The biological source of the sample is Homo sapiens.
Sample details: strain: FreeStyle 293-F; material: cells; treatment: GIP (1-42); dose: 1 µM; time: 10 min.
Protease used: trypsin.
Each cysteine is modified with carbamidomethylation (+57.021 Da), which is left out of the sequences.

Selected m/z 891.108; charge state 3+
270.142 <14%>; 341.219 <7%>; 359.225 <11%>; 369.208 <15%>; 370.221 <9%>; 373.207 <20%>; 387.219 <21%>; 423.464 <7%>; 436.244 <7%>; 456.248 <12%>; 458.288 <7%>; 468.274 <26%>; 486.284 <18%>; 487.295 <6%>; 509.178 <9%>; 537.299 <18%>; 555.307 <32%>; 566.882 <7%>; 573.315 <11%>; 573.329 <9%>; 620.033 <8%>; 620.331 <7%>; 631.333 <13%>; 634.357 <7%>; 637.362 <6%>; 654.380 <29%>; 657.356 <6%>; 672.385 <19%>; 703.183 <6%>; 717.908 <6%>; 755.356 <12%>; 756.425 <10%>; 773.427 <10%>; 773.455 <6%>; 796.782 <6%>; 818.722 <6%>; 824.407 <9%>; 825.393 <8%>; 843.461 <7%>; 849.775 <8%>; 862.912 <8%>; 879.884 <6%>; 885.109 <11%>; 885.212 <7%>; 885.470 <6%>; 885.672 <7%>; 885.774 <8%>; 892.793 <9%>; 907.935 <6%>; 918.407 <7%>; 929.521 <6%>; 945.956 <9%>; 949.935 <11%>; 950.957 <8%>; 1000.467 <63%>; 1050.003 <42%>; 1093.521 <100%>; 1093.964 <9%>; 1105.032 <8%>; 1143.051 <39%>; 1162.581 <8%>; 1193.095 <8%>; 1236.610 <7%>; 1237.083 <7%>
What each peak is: 270.142 [b3-H2O], 359.225 [a4], 369.208 [b4-H2O], 373.207 [int. SSVV], 387.219 [b4], 458.288 [a5], 468.274 [b5-H2O], 486.284 [b5], 555.307 [b6-H2O], 573.315 [b6], 631.333 [y6], 654.380 [b7-H2O], 672.385 [b7], 773.427 [b8], 824.407 [y24^3], 862.912 [y16^2], 885.109 [prec-H2O^3], 1000.467 [y19^2], 1050.003 [y20^2], 1093.521 [y21^2], 1105.032 [b22^2], 1143.051 [y22^2], 1162.581 [b12]
Top candidate: LSSVVSVTSSSQPVTCNVAHPATNTK 90%
Modified residues: only the fixed ones
Formula: C111H187N33O41S
Theoretical neutral mass: 2670.3283 Da
Explained intensity: 63%
Backbone bonds with an ion: 10 of 25
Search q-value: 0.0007
Observed mass: 2670.302 Da
Specificity: one end was not made by the enzyme
Residues the ladder does not order: L1-S2, S3-V4, S11-Q12, P13-H20, P21-A22, T23-K26